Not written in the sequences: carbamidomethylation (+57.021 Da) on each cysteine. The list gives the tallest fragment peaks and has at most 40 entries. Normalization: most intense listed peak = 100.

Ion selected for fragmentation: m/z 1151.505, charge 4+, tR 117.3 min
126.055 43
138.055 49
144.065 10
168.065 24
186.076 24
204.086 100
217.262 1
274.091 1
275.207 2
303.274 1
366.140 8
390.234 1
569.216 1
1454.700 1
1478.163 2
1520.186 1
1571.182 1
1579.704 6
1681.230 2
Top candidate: no reliable match
Observed mass: 4601.991 Da

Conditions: Sample organism: Homo sapiens. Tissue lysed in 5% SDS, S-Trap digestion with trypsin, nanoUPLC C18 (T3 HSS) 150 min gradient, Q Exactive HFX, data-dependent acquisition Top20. Peptides were generated by digestion with trypsin. The method of fragmentation was HCD.